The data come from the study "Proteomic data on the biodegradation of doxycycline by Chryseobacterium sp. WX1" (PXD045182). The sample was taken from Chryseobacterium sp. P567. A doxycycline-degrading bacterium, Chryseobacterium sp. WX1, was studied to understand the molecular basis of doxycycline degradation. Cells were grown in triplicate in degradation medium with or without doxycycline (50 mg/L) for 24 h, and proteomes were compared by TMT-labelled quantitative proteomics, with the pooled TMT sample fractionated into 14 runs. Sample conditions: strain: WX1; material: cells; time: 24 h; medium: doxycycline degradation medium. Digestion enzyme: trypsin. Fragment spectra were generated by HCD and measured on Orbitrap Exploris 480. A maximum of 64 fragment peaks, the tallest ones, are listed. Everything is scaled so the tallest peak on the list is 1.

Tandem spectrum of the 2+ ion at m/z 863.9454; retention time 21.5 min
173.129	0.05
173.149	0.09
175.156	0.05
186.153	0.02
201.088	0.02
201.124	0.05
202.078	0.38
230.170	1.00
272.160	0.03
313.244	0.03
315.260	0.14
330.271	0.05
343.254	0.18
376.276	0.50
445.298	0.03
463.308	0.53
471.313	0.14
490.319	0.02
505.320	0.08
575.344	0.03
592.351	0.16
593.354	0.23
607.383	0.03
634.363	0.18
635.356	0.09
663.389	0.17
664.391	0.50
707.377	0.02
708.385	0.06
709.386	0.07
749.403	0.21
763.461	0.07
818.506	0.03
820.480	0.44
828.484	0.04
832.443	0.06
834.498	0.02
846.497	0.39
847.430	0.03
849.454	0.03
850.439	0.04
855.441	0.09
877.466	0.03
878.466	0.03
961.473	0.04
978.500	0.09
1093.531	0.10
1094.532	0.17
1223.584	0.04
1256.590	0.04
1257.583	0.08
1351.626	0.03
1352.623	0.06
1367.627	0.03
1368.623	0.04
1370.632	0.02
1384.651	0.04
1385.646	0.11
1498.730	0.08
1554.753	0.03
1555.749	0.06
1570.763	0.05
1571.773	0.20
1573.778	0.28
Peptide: (+229.16)-IQYDQTDEEK(+229.16)
How sure: 99%
Alternative assignments: none found
Modifications: a TMT 6/10/11-plex tag on the N-terminus and a TMT 6/10/11-plex tag on K10
Elemental formula: C69[13C]8H121N15[15N]2O27
Explained intensity: 38%
Neutral mass: 1725.876 Da
Specificity: one end was not made by the enzyme
Order not fixed by the main ion series: Y3-D4
Ions assigned:
173.129	0.05 none
173.149	0.09 none
175.156	0.05 none
186.153	0.02 none
201.088	0.02 none
201.124	0.05 none
202.078	0.38 none
230.170	1.00 whole tag
272.160	0.03 none
313.244	0.03 none
315.260	0.14 a1
330.271	0.05 none
343.254	0.18 b1
376.276	0.50 y1
445.298	0.03 none
463.308	0.53 none
471.313	0.14 b2
490.319	0.02 none
505.320	0.08 y2
575.344	0.03 none
592.351	0.16 none
593.354	0.23 none
607.383	0.03 none
634.363	0.18 y3
635.356	0.09 none
663.389	0.17 none
664.391	0.50 none
707.377	0.02 none
708.385	0.06 none
709.386	0.07 none
749.403	0.21 b4
763.461	0.07 none
818.506	0.03 none
820.480	0.44 none
828.484	0.04 none
832.443	0.06 none
834.498	0.02 none
846.497	0.39 none
847.430	0.03 none
849.454	0.03 none
850.439	0.04 y5
855.441	0.09 prec-NH3²⁺
877.466	0.03 b5
878.466	0.03 b5 M+1
961.473	0.04 b6-NH3
978.500	0.09 b6
1093.531	0.10 b7
1094.532	0.17 none
1223.584	0.04 none
1256.590	0.04 y8
1257.583	0.08 none
1351.626	0.03 b9
1352.623	0.06 none
1367.627	0.03 y9-NH3
1368.623	0.04 y9-NH3 M+1
1370.632	0.02 none
1384.651	0.04 y9
1385.646	0.11 none
1498.730	0.08 none
1554.753	0.03 none
1555.749	0.06 none
1570.763	0.05 none
1571.773	0.20 none
1573.778	0.28 none